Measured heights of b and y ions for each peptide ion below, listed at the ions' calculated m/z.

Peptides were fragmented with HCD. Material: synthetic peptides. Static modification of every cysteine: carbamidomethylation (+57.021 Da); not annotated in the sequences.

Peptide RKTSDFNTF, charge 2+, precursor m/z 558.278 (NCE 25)
ion at 166.0863, 200 = y1
ion at 267.1339, 564 = y2
ion at 285.2033, 24 = b2
ion at 368.1928, 35 = b6++
ion at 381.1768, 47 = y3
ion at 386.2510, 35 = b3
ion at 425.2143, 200 = b7++
ion at 473.2831, 35 = b4
ion at 475.7382, 999 = b8++
ion at 528.2453, 47 = y4
ion at 588.3100, 259 = b5
ion at 735.3784, 270 = b6
ion at 849.4213, 623 = b7
ion at 950.4690, 106 = b8

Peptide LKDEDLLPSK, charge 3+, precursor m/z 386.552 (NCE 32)
ion at 147.1128, 270 = y1
ion at 166.1024, 130 = y3++
ion at 222.6445, 10 = y4++
ion at 234.1448, 569 = y2
ion at 242.1863, 70 = b2
ion at 301.1450, 40 = b5++
ion at 331.1976, 999 = y3
ion at 357.2133, 60 = b3
ion at 444.2816, 110 = y4
ion at 486.2558, 80 = b4
ion at 601.2828, 300 = b5
ion at 714.3668, 170 = b6

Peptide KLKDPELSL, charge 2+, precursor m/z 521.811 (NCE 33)
ion at 132.1019, 350 = y1
ion at 219.1339, 999 = y2
ion at 242.1863, 110 = b2
ion at 332.2180, 40 = y3
ion at 356.2054, 130 = b6++
ion at 370.2813, 100 = b3
ion at 412.7475, 170 = b7++
ion at 456.2635, 150 = b8++
ion at 485.3082, 220 = b4
ion at 558.3134, 140 = y5
ion at 582.3610, 30 = b5
ion at 711.4036, 410 = b6
ion at 801.4352, 210 = y7
ion at 824.4876, 519 = b7
ion at 911.5197, 190 = b8
ion at 914.5193, 150 = y8

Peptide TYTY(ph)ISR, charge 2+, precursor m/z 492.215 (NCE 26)
ion at 175.1190, 20 = y1
ion at 262.1510, 40 = y2
ion at 265.1183, 150 = b2
ion at 360.1598, 80 = y5++
ion at 366.1660, 20 = b3
ion at 375.2350, 60 = y3
ion at 441.6915, 110 = y6++
ion at 618.2647, 170 = y4
ion at 719.3124, 999 = y5
ion at 882.3757, 40 = y6

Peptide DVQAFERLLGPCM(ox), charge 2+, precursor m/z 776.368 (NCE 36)
ion at 166.0532, 370 = y1
ion at 215.1026, 220 = b2
ion at 326.0839, 350 = y2
ion at 343.1612, 300 = b3
ion at 414.1983, 170 = b4
ion at 423.1367, 719 = y3
ion at 480.1581, 999 = y4
ion at 593.2422, 90 = y5
ion at 846.4105, 170 = b7
ion at 862.4274, 70 = y7
ion at 959.4945, 170 = b8
ion at 991.4700, 130 = y8
ion at 1072.5786, 460 = b9
ion at 1129.6000, 260 = b10
ion at 1138.5383, 140 = y9
ion at 1209.5754, 130 = y10
ion at 1337.6340, 20 = y11

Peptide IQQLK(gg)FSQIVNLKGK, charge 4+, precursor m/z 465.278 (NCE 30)
ion at 147.1128, 490 = y1
ion at 204.1343, 250 = y2
ion at 242.1499, 669 = b2
ion at 329.7159, 150 = y6++
ion at 332.2292, 170 = y3
ion at 363.2189, 130 = b5++
ion at 370.2085, 400 = b3
ion at 445.3133, 170 = y4
ion at 483.2926, 270 = b4
ion at 493.8033, 440 = y9++
ion at 544.2984, 420 = b8++
ion at 559.3562, 859 = y5
ion at 567.3375, 200 = y10++
ion at 571.3333, 120 = b14+++
ion at 600.8404, 859 = b9++
ion at 658.4246, 999 = y6
ion at 688.4064, 120 = y11++
ion at 771.5087, 380 = y7

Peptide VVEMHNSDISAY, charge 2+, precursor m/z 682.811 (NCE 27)
ion at 182.0812, 999 = y1
ion at 199.1441, 200 = b2
ion at 253.1183, 440 = y2
ion at 328.1867, 50 = b3
ion at 340.1503, 110 = y3
ion at 456.6976, 140 = b8++
ion at 513.2397, 30 = b9++
ion at 556.7557, 90 = b10++
ion at 592.2742, 30 = b11++
ion at 596.2861, 110 = b5
ion at 710.3290, 110 = b6
ion at 797.3610, 80 = b7
ion at 906.3952, 20 = y8
ion at 912.3880, 669 = b8
ion at 1025.4720, 420 = b9
ion at 1037.4357, 20 = y9
ion at 1112.5040, 260 = b10
ion at 1166.4783, 120 = y10
ion at 1183.5413, 140 = b11

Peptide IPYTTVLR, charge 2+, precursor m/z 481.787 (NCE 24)
ion at 211.1441, 60 = b2
ion at 374.2074, 10 = b3
ion at 376.7187, 10 = y6++
ion at 425.2451, 999 = y7++
ion at 488.3191, 40 = y4
ion at 589.3668, 120 = y5
ion at 752.4301, 160 = y6
ion at 849.4828, 120 = y7